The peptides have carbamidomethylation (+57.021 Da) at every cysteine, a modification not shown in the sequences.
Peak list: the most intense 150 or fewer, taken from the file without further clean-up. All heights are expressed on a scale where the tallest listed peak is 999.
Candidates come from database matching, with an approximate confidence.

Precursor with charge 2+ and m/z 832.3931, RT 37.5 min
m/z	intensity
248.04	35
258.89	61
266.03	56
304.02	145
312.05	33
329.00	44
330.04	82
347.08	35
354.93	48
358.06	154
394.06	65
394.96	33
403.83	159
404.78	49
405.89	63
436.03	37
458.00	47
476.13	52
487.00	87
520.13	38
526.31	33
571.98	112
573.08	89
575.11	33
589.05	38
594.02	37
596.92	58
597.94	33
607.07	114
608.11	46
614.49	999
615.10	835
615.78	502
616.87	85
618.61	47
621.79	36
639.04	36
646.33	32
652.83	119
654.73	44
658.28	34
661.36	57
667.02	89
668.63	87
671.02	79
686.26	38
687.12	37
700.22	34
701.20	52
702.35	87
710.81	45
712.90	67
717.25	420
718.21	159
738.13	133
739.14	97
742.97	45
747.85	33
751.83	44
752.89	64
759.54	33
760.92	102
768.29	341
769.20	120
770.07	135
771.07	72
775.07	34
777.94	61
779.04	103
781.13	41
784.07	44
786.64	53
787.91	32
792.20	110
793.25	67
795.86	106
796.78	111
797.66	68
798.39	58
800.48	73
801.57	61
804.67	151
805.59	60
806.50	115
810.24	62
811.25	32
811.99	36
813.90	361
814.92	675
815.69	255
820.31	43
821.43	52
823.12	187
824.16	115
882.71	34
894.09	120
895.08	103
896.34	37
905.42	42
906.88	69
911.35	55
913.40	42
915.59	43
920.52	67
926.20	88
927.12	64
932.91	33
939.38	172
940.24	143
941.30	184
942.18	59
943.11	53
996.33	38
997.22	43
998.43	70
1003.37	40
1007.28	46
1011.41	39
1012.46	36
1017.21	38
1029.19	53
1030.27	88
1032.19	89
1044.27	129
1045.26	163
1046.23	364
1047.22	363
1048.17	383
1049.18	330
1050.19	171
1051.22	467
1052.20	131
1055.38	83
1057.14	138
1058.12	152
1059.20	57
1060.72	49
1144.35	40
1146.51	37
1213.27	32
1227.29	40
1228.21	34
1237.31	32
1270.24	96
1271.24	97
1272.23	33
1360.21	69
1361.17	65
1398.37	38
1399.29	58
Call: GAHQGGVYGVAFTDER
Probability: 0.95
Theoretical neutral mass: 1662.7750 Da
Explained intensity: 6%
Precursor neutral mass: 1662.772 Da
Order not shown by the fragments: G1-A2, G5-V10, A11-D14, E15-R16
Fragment annotation: y2 304.02; y6 738.13; y14++ 768.29; b3 266.03; b4 394.06; b3-H2O 248.04; b7 or y11++ 607.07

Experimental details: The enzyme used for digestion was trypsin. Fragmentation by CID. Fragment tolerance: 0.5 m/z.